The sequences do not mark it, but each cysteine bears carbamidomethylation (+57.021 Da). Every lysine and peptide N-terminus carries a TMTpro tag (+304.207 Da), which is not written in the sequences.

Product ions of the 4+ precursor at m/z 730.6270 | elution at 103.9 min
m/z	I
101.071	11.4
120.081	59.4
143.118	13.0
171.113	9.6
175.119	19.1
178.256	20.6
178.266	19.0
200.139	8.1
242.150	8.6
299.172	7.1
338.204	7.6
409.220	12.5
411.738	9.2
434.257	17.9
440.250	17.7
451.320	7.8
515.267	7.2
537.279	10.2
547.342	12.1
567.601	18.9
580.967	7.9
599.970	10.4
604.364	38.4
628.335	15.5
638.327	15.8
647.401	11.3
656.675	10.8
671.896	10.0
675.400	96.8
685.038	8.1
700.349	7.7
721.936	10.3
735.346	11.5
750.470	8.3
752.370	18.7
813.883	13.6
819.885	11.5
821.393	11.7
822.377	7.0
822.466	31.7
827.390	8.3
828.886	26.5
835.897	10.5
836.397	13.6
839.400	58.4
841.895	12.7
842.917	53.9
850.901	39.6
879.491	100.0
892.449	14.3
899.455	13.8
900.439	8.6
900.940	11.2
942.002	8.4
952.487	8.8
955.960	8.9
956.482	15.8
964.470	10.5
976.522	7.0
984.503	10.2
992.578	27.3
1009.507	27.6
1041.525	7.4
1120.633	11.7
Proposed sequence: ELGAFGLQVPSELGGLGLSNTQYAR + a calcium ion in place of two protons (+37.947 Da) (site open)
Certainty: 90%
Protein's organism: Mus musculus
Assignments: imm. Q (101.071), imm. F (120.081), internal-LG-CO (143.118), internal-LG (171.113), y1 (175.119), internal-LQ (242.150), internal-GLQ (299.172), y3 (409.220), b1 (434.257), y4 (537.279), b2 (547.342), b3 (604.364), y5 (638.327), b4 (675.400), y6-NH3 (735.346), y6 (752.370), y7-H2O (821.393), y7-NH3 (822.377), b5 (822.466), y7 (839.400), y16-H2O^2 (841.895), y16^2 (850.901), b6 (879.491), y17^2 (900.439), y17^2 iso1 (900.940), y8 (952.487), y18^2 (964.470), b7 (992.578), y9 (1009.507), b8 (1120.633)

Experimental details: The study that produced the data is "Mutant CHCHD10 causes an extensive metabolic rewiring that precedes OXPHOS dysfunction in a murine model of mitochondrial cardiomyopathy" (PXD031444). Sample: Mus musculus. Protease: trypsin. Which instrument and fragmentation? Orbitrap Fusion Lumos and HCD.